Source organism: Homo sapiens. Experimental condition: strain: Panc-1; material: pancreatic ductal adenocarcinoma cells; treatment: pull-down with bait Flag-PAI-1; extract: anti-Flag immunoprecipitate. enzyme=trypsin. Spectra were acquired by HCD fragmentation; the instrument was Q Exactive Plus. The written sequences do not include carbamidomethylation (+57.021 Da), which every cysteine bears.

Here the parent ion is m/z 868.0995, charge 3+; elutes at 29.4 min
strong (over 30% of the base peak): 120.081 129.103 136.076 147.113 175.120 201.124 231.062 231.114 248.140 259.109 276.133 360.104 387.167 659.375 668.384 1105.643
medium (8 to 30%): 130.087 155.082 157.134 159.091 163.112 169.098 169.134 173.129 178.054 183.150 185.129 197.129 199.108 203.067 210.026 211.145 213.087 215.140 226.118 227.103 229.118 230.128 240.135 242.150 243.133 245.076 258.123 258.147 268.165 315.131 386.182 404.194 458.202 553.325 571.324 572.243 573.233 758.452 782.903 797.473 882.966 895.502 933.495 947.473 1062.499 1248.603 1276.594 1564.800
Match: QFQADFTSLSDQEPLHVAQALQ[Deamidated]K
Estimated confidence: tentative
Could also be: QFQADFTSLSDQEPLHVAQ[Deamidated]ALQK, speculative
Localization is not certain.
Source protein: Plasminogen activator inhibitor 1 (SERPINE1, P05121); Position in protein: 324-346; Organism: Homo sapiens
What each peak is (first sequence): 147.113 is y1, 659.375 is y6, 758.452 is y7, 895.502 is y8, 1105.643 is y10, 553.325 is y10++, 1564.800 is y14, 782.903 is y14++, 882.966 is y16++, 933.495 is y17++, 276.133 is b2, 404.194 is b3, 129.103 is y1-H2O, 130.087 is y1-NH3, 258.147 is y2-H2O, 258.123 is b2-H2O, 259.109 is b2-NH3, 386.182 is b3-H2O, 387.167 is b3-NH3, 458.202 is b4-NH3, 572.243 is b5-H2O, 573.233 is b5-NH3, 248.140 is a2, 157.134 is int AL-CO, 173.129 is int SL-CO, 183.150 is int PL-CO, 185.129 is int AL, 199.108 is int EP-CO, 201.124 is int SL, 203.067 is int SD, 211.145 is int PL, 215.140 is int LQ[Deamidated]-CO, 227.103 is int EP, 243.133 is int LQ[Deamidated], 315.131 is int QAD, 120.081 is imm. F